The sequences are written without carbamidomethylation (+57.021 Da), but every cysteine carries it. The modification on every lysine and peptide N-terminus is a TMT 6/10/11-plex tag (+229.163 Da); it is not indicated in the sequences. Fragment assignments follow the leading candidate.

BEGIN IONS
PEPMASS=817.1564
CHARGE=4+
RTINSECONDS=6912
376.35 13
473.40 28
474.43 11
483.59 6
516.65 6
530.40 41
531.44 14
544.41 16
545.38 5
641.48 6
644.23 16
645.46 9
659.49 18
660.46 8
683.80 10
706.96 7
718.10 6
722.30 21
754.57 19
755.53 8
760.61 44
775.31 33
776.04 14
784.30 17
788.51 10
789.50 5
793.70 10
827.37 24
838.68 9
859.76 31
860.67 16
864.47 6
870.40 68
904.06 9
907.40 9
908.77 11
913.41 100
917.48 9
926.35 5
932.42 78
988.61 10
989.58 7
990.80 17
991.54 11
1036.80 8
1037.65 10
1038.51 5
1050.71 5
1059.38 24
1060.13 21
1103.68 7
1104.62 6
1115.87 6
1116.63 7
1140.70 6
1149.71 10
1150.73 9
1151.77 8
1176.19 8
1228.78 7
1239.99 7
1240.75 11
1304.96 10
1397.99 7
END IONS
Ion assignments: 376.35 y1 +K; 473.40 y2 +P; 530.40 y3 +G; 659.49 y4 +E; 788.51 y5 +E; 988.61 y7 +AE; 1103.68 y8 +D; 859.76 y13++; 990.80 y15++ +FD; 1059.38 y16++ +H; 1115.87 y17++ +L; 544.41 b3 +GQE; 754.57 b5 +PL; 1149.71 b10; 644.23 b11++ +H; 775.31 b13++ +FD; 474.43 y2 isotope; 531.44 y3 isotope; 545.38 b3 isotope; 660.46 y4 isotope; 755.53 b5 isotope; 789.50 y5 isotope; 989.58 y7 isotope; 1104.62 y8 isotope; 1150.73 b10 isotope
Sequence: GQEPLGPGALHFDLRDDDDAEEEGPK, 99%
Elemental formula: C135[13C]8H219N35[15N]2O50
Precursor error: +0.7 ppm
Protein match: Ribosome quality control complex subunit TCF25 (TCF25, Q9BQ70)
Protein positions: 15-40
Taxon: Homo sapiens

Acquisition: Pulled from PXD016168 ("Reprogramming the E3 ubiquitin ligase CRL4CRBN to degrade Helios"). Biological source: Homo sapiens. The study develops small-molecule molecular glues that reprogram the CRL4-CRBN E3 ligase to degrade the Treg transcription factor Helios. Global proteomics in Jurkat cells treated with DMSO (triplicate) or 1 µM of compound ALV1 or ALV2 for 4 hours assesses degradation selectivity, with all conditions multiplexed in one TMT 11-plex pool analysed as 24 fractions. Conditions of this sample: run type: fraction series; strain: Jurkat; material: cells; health: T-cell acute lymphoblastic leukemia cell line; time: 4 hours; tmt channels: vehicle (DMSO) x3, ALV1 1 µM, ALV2 1 µM; fraction: 22. Protein digestion was performed with trypsin. Instrument = Orbitrap Fusion Lumos; fragmentation = CID. Low-resolution MS/MS; allow 0.5 m/z on fragment masses.